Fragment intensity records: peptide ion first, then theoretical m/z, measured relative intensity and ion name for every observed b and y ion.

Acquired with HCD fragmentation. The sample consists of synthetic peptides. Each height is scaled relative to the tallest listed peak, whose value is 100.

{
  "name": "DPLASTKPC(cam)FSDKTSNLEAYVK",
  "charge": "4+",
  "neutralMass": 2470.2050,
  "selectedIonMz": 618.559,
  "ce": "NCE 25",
  "mzs": [147.113, 213.087, 246.181, 326.171, 397.208, 480.282, 484.240, 512.769, 585.288, 586.950, 609.324, 629.649, 663.331, 692.342, 716.021, 722.408, 751.380, 753.716, 836.451, 879.922, 923.483, 1024.531],
  "intensities": [7, 21, 3, 28, 18, 4, 3, 1, 3, 5, 5, 5, 8, 79, 100, 3, 3, 41, 3, 18, 3, 3],
  "assignment": ["y1", "b2", "y2", "b3", "b4", "y4", "b5", "y9^2+", "b6", "y15^3+", "y5", "y16^3+", "y17^3+", "y18^3+", "y19^3+", "y6", "y13^2+", "y20^3+", "y7", "y15^2+", "y8", "y9"]
}

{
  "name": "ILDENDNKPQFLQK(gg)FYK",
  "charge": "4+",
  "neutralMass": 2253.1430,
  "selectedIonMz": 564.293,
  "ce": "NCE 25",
  "mzs": [147.113, 227.175, 310.176, 342.202, 350.195, 414.224, 438.240, 457.245, 470.766, 480.938, 518.952, 520.256, 544.300, 557.295, 584.286, 585.288, 595.309, 599.976, 638.323, 648.999, 656.856, 657.820, 676.666, 699.382, 703.353, 714.362, 720.904, 777.925, 814.358, 827.441, 835.438, 892.460, 899.460, 940.525, 956.981, 1014.495, 1087.594, 1167.564, 1312.705],
  "intensities": [24, 79, 27, 12, 5, 8, 1, 33, 15, 1, 7, 1, 8, 2, 22, 6, 11, 2, 11, 2, 37, 25, 100, 45, 3, 93, 9, 23, 2, 55, 24, 67, 1, 12, 22, 20, 6, 2, 6],
  "assignment": ["y1", "b2", "y2", "b3", "y4^2+", "y5^2+", "y9^3+", "y3", "y6^2+", "y10^3+", "y11^3+", "b9^2+", "y7^2+", "y12^3+", "b10^2+", "b5", "y13^3+", "b14^3+", "y14^3+", "b15^3+", "y9^2+", "b11^2+", "y15^3+", "y4", "b16^3+", "b12^2+", "y10^2+", "y11^2+", "b7", "y5", "y12^2+", "y13^2+", "b14^2+", "y6", "y14^2+", "y15^2+", "y7", "b10", "y9"]
}

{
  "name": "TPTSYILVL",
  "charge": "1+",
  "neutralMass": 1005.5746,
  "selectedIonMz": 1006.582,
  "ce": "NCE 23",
  "mzs": [387.187, 550.251, 663.335, 776.419, 875.487],
  "intensities": [3, 18, 51, 67, 100],
  "assignment": ["b4", "b5", "b6", "b7", "b8"]
}

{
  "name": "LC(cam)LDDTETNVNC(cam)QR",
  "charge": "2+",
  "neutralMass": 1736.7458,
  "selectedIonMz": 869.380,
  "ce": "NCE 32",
  "mzs": [175.119, 274.122, 303.178, 387.206, 463.208, 502.233, 577.251, 617.260, 676.320, 718.308, 790.362, 891.410, 1020.453, 1121.500, 1161.509, 1236.527, 1351.554, 1464.638, 1624.669],
  "intensities": [11, 100, 8, 7, 19, 7, 55, 4, 20, 3, 35, 66, 46, 52, 2, 42, 69, 62, 2],
  "assignment": ["y1", "b2", "y2", "b3", "y3", "b4", "y4", "b5", "y5", "b6", "y6", "y7", "y8", "y9", "b10", "y10", "y11", "y12", "y13"]
}